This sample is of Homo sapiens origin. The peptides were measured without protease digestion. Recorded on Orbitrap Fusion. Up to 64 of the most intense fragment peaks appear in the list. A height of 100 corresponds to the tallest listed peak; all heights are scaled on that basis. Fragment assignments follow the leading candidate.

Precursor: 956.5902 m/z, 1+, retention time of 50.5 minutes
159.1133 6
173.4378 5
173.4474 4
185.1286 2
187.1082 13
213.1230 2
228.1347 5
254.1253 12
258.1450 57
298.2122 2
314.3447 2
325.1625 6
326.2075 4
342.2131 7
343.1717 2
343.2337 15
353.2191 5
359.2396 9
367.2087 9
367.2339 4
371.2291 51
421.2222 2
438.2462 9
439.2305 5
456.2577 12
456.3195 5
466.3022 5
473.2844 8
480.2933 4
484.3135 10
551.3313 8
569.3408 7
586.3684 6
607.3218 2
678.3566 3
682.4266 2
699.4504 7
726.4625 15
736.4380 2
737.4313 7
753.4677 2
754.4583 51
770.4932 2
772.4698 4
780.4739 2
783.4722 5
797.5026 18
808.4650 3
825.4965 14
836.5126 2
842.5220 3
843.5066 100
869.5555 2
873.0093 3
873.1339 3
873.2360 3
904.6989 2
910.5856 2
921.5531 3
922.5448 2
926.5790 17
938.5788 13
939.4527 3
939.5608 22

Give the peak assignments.
258.1450 -> b3, 371.2291 -> b4, 754.4583 -> b7, 939.5608 -> p-NH3, 797.5026 -> a8, 726.4625 -> a7, 343.2337 -> a4, 825.4965 -> b8, 187.1082 -> b2, 938.5788 -> p-H2O, 456.2577 -> y4-NH3, 484.3135 -> b5, 359.2396 -> y3, 473.2844 -> y4, 737.4313 -> b7-NH3, 569.3408 -> y5-NH3, 699.4504 -> y6, 586.3684 -> y5, 159.1133 -> a2, 228.1347 -> IN internal, 456.3195 -> a5, 353.2191 -> b4-H2O, 466.3022 -> b5-H2O, 808.4650 -> b8-NH3, 753.4677 -> y7-NH3, 185.1286 -> y2-H2O, 298.2122 -> ALI internal, 770.4932 -> y7, 869.5555 -> y8, 682.4266 -> y6-NH3

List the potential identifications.
SVALINRAL 0.99

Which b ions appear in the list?
b2, b3, b4, b5, b7 and b8.

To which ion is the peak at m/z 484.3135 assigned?
The peak at m/z 484.3135 is assigned to b5, which represents the first 5 residues (SVALI), charge 1+.

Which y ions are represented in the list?
y3, y4, y5, y6, y7 and y8.